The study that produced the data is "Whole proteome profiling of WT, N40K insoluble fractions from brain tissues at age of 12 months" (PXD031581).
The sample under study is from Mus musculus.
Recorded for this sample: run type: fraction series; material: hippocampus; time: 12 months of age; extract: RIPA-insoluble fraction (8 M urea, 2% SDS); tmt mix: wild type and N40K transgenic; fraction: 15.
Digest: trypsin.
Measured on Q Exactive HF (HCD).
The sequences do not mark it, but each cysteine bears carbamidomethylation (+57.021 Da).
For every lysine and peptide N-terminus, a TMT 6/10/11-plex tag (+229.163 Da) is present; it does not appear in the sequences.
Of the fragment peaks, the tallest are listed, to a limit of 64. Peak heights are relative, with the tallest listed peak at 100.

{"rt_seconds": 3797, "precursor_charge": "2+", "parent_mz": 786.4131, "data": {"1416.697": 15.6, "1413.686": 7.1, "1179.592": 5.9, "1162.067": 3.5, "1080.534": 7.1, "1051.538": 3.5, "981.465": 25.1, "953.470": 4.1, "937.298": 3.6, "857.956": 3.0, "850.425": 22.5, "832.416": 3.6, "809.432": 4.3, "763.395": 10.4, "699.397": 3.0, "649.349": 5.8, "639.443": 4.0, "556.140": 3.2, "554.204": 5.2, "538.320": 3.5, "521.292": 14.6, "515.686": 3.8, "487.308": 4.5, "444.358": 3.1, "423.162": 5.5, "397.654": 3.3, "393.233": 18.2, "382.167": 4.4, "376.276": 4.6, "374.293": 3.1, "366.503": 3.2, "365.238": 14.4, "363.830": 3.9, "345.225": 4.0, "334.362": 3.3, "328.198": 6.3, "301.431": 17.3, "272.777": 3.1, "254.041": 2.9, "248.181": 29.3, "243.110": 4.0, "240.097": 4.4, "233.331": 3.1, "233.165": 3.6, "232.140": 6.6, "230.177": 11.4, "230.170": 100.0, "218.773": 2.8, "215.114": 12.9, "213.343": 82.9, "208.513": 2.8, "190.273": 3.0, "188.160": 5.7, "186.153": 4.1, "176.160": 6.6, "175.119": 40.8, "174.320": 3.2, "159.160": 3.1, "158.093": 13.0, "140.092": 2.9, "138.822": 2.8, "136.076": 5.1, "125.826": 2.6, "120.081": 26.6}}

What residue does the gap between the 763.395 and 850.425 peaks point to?
Observed difference: 87.030. Matching residue: serine (S). Residue mass: 87.032.

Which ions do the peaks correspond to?
175.119  y(1) +R
232.140  y(2) +G
345.225  y(3) +L
809.432  y(7)
1051.538  y(9) +QN
1179.592  y(10) +Q
393.233  b(1) +Y
521.292  b(2) +Q
649.349  b(3) +Q
763.395  b(4) +N
850.425  b(5) +S
981.465  b(6) +M
1080.534  b(7) +V
158.093  y(1)-NH3
215.114  y(2)-NH3
328.198  y(3)-NH3
832.416  b(5)-H2O
365.238  a(1)
953.470  a(6)
120.081  F immonium
136.076  Y immonium
230.170  intact tag

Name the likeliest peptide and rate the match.
YQQNSMVFLGR, probability 0.99

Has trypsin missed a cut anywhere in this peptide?
No, none.

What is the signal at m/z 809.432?
Assignment for m/z 809.432: y(7), i.e. the last 7 residues (SMVFLGR), charge 1+.

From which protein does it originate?
Two pore calcium channel protein 1 (Tpcn1, Q9EQJ0), residues 751 to 761.